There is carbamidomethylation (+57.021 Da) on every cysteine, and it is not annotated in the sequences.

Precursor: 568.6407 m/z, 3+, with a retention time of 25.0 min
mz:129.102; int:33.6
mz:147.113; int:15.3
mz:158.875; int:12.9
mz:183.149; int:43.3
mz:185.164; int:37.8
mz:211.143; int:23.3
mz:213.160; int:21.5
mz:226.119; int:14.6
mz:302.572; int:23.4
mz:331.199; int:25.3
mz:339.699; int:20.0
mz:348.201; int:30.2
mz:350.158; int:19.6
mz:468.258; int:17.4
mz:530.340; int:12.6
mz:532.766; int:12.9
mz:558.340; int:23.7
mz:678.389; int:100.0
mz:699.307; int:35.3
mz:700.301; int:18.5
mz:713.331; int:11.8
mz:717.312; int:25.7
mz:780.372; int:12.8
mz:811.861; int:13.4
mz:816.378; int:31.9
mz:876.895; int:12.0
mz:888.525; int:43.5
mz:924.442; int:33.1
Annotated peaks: 147.11 y1; 331.20 y3; 468.26 y4; 678.39 y6; 339.70 y6²⁺; 888.53 y8; 717.31 b7; 816.38 b8; 129.10 y1-H2O; 226.12 b2-H2O; 699.31 b7-H2O; 350.16 b7-H2O²⁺; 183.15 internal PI-CO; 211.14 internal PI; 348.20 internal PLH; 558.34 internal PIPLH
Top hit: DKSNGQSVPIPLHPSK (prob. 90%)
Chemical formula: C74H122N22O24
Monoisotopic mass: 1702.9002 Da
Explained intensity: 69%
Backbone bonds with an ion: 6 of 15
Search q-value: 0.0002
Protein's organism: Aspergillus brasiliensis
Order not fixed by the main ion series: D1-S7, P9-I10, P11-L12, P14-S15

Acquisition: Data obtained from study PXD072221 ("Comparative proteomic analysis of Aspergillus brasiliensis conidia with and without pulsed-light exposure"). The sample originates from Aspergillus brasiliensis CBS 101740. Digestion was done with trypsin. The data come from Q Exactive HF.